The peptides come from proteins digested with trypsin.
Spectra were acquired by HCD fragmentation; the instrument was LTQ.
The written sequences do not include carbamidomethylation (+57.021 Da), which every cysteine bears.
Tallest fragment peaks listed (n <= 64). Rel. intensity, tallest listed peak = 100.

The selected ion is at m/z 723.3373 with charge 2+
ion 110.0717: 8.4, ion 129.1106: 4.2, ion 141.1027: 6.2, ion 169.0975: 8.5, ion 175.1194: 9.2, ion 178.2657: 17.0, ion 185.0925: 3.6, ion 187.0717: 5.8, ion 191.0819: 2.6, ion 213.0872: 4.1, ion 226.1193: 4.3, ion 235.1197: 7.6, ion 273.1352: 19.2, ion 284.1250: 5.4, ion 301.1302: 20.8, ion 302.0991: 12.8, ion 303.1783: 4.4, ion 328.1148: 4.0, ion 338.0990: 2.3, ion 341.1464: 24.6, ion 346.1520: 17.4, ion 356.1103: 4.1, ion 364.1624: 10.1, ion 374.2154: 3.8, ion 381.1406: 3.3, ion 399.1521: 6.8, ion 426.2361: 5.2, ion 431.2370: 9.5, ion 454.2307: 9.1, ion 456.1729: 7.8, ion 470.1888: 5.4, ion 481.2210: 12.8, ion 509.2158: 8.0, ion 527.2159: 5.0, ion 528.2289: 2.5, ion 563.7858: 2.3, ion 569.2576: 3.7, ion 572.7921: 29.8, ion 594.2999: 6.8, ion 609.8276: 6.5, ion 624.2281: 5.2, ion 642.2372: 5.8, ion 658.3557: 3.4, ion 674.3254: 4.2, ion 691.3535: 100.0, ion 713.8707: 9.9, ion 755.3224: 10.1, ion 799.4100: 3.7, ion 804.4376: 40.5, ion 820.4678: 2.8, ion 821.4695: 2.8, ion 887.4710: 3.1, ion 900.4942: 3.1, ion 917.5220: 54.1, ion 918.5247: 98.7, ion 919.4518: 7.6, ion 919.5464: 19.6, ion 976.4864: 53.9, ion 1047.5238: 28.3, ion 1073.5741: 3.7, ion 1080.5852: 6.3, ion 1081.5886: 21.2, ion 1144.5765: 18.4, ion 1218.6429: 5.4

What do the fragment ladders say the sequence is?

The 2+ precursor ion, m/z 723.3373, has neutral mass 1444.660 Da.

y series, C-terminal end first, starting from the mass of water plus a proton (19.018):
y1 175.1194: +156.1016 = R
y2 303.1783: +128.0589 = Q
y3 374.2154: +71.0371 = A
y4 431.2370: +57.0216 = G
y5 594.2999: +163.0629 = Y
y6 691.3535: +97.0536 = P
y7 804.4376: +113.0841 = L/I
y9 976.4864: +172.0488 = possibly D + G (order not shown)
y10 1047.5238: +71.0374 = A
y11 1144.5765: +97.0527 = P
Step from the last y ion to MH+: 301.09 = possibly D + W (order not shown)

Start at 1.007 (a proton) and follow the b series from the N-terminus:
b? 187.0717: +186.0644 = possibly W, or A + D, or E + G (order not shown)
b? 302.0991: +115.0274 = D
b? 399.1521: +97.0530 = P
b? 470.1888: +71.0367 = A
b? 527.2159: +57.0271 = G
b? 642.2372: +115.0213 = D
b? 755.3224: +113.0852 = L/I

These steps get as far as <186.0644>DPAGDLPYGAQR, leaving the gaps open. Leu and Ile weigh the same, so both are written L.

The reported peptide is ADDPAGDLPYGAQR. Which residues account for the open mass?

The gap of 186.0644 is AD, calculated 186.064.
Peptide mass: 1444.658 Da (calculated).

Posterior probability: 99%
Interpreted peaks: y1 (175.1194) | y2 (303.1783) | y3 (374.2154) | y4 (431.2370) | y5 (594.2999) | y6 (691.3535) | y7 (804.4376) | y9 (976.4864) | y10 (1047.5238) | y11 (1144.5765) | y11^2 (572.7921) | b2 (187.0717) | b3 (302.0991) | b4 (399.1521) | b5 (470.1888) | b6 (527.2159) | b7 (642.2372) | b8 (755.3224) | y6-17 (674.3254) | y11-18^2 (563.7858) | b4-18 (381.1406) | b7-18 (624.2281) | int(PA-28) (141.1027) | int(PA) (169.0975) | int(DP-28) (185.0925) | int(DP) (213.0872) | int(PAG) (226.1193) | int(DPA) (284.1250) | int(DDP) (328.1148) | int(DPAG) (341.1464) | int(PAGDL) (454.2307)